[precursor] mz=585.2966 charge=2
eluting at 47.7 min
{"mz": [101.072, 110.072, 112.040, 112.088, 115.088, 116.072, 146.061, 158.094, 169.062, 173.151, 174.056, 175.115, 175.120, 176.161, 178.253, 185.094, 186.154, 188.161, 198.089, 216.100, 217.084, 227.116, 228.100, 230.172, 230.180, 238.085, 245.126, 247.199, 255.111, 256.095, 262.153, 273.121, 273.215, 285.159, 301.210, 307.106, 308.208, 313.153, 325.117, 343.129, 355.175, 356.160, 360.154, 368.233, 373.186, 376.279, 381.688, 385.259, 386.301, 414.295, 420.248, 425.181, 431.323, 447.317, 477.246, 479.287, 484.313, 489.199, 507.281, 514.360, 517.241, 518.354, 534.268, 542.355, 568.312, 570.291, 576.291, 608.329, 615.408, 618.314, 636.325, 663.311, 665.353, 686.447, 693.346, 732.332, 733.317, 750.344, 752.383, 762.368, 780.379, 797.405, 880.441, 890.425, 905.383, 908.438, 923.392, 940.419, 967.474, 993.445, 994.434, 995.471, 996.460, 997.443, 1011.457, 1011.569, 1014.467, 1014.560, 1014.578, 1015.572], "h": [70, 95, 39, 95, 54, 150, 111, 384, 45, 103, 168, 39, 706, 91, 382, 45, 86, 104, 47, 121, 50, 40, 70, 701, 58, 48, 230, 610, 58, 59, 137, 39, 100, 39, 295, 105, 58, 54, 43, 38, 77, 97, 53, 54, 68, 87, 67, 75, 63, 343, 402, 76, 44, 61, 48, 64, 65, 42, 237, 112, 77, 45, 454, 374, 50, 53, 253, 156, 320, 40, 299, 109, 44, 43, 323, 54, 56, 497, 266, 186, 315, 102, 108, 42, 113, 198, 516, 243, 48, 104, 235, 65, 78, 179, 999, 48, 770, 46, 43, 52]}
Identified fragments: 175.120 y(1) | 262.153 y(2) | 477.246 y(4) | 534.268 y(5) | 663.311 y(6) | 750.344 y(7) | 420.248 b(1) | 507.281 b(2) | 636.325 b(3) | 693.346 b(4) | 780.379 b(5) | 908.438 b(6) | 995.471 b(7) | 158.094 y(1)-17 | 245.126 y(2)-17 | 373.186 y(3)-17 | 517.241 y(5)-17 | 732.332 y(7)-18 | 733.317 y(7)-17 | 618.314 b(3)-18 | 762.368 b(5)-18 | 890.425 b(6)-18 | 479.287 a(2) | 608.329 a(3) | 665.353 a(4) | 752.383 a(5) | 880.441 a(6) | 967.474 a(7) | 576.291 prec-18(2+) | 255.111 int GSQ-18 | 273.121 int GSQ | 360.154 int GSQS | 101.072 immonium Q | 112.088 immonium R-17 | 230.172 cleaved tag
Matches:
* (+229.16)-W(+3.99)SEGSQSR [0.90]
Chemical formula: C45[13C]4H77N14[15N]O18
Monoisotopic mass: 1168.5676 Da
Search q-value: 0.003
Protein match: GmrSD restriction endonucleases N-terminal domain-containing protein (Dhaf_0643, B8FVS2)
Location: 51-58
Organism: Desulfitobacterium hafniense
Order not shown by the fragments: none

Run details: The material is from Desulfitobacterium hafniense DCB-2. Sample conditions: strain: DCB-2; material: cells; extract: OFF-Gel peptide fraction; fraction: 07. The digestion used trypsin. Note that the data were acquired on Orbitrap Fusion Lumos with HCD fragmentation.